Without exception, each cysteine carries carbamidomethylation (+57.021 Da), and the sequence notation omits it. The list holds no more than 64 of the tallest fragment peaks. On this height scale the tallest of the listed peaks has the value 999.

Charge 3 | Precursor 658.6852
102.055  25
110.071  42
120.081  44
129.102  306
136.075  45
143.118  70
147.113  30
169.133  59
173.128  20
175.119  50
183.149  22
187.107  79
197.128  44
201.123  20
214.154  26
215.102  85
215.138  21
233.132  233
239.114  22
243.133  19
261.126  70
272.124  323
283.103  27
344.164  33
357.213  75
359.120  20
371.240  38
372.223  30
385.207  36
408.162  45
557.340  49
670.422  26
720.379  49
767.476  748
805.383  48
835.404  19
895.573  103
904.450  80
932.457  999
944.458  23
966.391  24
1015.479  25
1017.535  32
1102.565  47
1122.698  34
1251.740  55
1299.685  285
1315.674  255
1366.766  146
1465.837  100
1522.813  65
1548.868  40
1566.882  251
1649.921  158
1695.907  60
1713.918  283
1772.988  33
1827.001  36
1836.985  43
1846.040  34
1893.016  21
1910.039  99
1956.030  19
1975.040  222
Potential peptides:
1. M(ox)LM(ox)TVDENLKPLSVPVR (0.99)
Modified residues: oxidation on M1 and oxidation on M3
Chemical formula: C85H148N22O27S2
Theoretical neutral mass: 1973.0326 Da
Precursor mass error: +0.6 ppm
Neutral mass: 1973.034 Da
Identified fragments:
| m/z | ion |
|---|---|
| 102.055 | immonium E |
| 175.119 | y(1) |
| 197.128 | b(2)-CH4SO |
| 233.132 | a(2) |
| 261.126 | b(2) |
| 344.164 | b(3)-CH4SO |
| 359.120 | internal-DEN |
| 371.240 | y(3) |
| 408.162 | b(3) |
| 557.340 | y(5) |
| 670.422 | y(6) |
| 767.476 | y(7) |
| 895.573 | y(8) |
| 966.391 | b(8) |
| 1015.479 | b(9)-CH4SO |
| 1122.698 | y(10) |
| 1251.740 | y(11) |
| 1366.766 | y(12) |
| 1465.837 | y(13) |
| 1548.868 | y(14)-H2O |
| 1566.882 | y(14) |
| 1649.921 | y(15)-CH4SO |
| 1695.907 | y(15)-H2O |
| 1713.918 | y(15) |
| 1827.001 | y(16) |

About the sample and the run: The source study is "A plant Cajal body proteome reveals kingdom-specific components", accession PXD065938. Sample species: Nicotiana benthamiana. Sample conditions: material: leaf nuclear fractions and isolated Cajal bodies; extract: fluorescence-activated sorted nuclei and particles, crosslink reversed; method: label-free, Orbitrap Exploris 480, top20 HCD; pooled peak list. Digestion of the proteins employed trypsin. Charge deconvolution was applied to those fragments whose charge was readable.